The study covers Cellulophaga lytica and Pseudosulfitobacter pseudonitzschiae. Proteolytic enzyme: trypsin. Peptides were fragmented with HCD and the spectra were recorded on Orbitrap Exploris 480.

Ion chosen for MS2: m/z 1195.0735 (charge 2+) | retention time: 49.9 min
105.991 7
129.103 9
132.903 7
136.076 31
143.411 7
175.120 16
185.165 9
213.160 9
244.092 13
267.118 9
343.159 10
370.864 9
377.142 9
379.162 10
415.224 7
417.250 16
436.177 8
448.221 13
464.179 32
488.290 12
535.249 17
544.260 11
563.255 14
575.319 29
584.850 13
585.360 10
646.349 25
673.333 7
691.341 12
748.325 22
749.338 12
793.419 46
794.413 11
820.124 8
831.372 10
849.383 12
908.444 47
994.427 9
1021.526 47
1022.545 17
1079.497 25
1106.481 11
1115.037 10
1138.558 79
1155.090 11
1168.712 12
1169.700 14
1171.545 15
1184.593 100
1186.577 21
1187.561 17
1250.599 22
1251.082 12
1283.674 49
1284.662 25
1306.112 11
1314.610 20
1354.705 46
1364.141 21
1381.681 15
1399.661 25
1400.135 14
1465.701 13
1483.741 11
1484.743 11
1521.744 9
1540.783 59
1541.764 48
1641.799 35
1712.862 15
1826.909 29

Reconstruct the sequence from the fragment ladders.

The precursor ion at m/z 1195.0735 carries charge 2+, so its neutral mass is 2388.132 Da.

y ions read from the C-terminal end; the starting point is water plus a proton (19.018):
y1 175.120: +156.102 = R
y3 417.250: +242.130 = a mass that would fit E + L/I, or K + N
y4 488.290: +71.040 = A
y5 575.319: +87.029 = S
y6 646.349: +71.030 = A
y7 793.419: +147.070 = F
y8 908.444: +115.025 = D
y9 1021.526: +113.082 = L/I
y10 1184.593: +163.067 = Y
y11 1283.674: +99.081 = V
y12 1354.705: +71.031 = A
y13 1483.741: +129.036 = E
y15 1641.799: +158.058 = a mass that would fit A + S, or G + T
Subtract the last y ion from the whole peptide (MH+): 747.34 = unidentified residues

b series, read from the N-terminus, beginning at a proton (1.007):
b 244.092: +243.085 = a mass that would fit D + Q, or E + N, or G + W
b 464.179: +220.087 = a mass that would fit G + Y
b 563.255: +99.076 = V
b 748.325: +185.070 = a mass that would fit A + N, or G + Q
b 849.383: +101.058 = T
b 1106.481: +257.098 = a mass that would fit A + W, or E + Q

Between the cleavages of b 849.383 and y 1483.741, by the precursor mass: 57.02 = G

Reading, N- to C-terminus: {243.085}{220.087}V{185.070}TGEAVYLDFASA{242.130}R (unresolved stretches are given as masses). L is written for L/I.

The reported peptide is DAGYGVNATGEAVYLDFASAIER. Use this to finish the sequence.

Gap 243.085 -> DAG (243.086)
Gap 220.087 -> YG (220.085)
Gap 185.070 -> NA (185.080)
Gap 242.130 -> IE (242.127)
Total: 2388.123 Da calculated, 2388.132 Da from the precursor.

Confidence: 99%
Interpreted peaks: y10 at 1184.593; y14 at 1540.783; y11 at 1283.674; y8 at 908.444; y9 at 1021.526; y12 at 1354.705; y7 at 793.419; y15 at 1641.799; b5 at 464.179; imm Y at 136.076; y5 at 575.319; y17 at 1826.909; y6 at 646.349; b8 at 748.325; prec-NH3++ at 1186.577; y3 at 417.250; y1 at 175.120; y16 at 1712.862; b6 at 563.255; b3 at 244.092; b9 at 849.383; y4 at 488.290; y13 iso1 at 1484.743; b12 at 1106.481; y13 at 1483.741; b9-H2O at 831.372